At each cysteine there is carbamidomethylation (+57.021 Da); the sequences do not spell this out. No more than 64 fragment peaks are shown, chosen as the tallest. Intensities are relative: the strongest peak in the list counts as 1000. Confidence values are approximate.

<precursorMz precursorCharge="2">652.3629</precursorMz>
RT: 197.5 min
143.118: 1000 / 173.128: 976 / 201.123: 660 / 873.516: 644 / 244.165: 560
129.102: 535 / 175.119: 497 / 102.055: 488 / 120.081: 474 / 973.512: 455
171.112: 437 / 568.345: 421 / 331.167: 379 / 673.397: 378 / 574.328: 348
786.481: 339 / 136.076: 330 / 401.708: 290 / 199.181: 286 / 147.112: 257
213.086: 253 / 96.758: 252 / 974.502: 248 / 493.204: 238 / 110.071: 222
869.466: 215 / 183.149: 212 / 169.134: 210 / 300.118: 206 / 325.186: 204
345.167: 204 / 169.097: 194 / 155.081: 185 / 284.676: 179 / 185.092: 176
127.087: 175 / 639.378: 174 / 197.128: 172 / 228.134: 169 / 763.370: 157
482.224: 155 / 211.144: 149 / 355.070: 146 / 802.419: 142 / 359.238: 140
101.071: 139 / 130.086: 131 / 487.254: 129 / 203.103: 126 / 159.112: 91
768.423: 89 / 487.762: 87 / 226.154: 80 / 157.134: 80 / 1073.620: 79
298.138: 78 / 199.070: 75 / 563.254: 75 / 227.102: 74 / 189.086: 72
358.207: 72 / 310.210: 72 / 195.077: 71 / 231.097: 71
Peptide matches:
- ETSLSIVSQAIR	confident
Mods: none | Theoretical neutral mass: 1302.7143 Da | Share of listed intensity explained: 23% | Cleavages seen: 7 of 11 | Protein match: Pre-mRNA-processing factor 6 (TRIADDRAFT_51004, B3SA80) | Residues: 344-355
Explained peaks: 101.071: imm. Q | 102.055: a1 | 175.119: y1 | 203.103: a2 | 213.086: b2-H2O | 231.097: b2 | 300.118: b3-H2O | 359.238: y3 | 574.328: y5 | 673.397: y6 | 786.481: y7 | 873.516: y8 | 1073.620: y10

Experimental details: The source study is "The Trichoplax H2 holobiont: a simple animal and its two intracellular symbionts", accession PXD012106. Derived from Trichoplax sp. H2. Experimental condition: material: whole animals. Proteolysis: trypsin. Acquired on Q Exactive with HCD.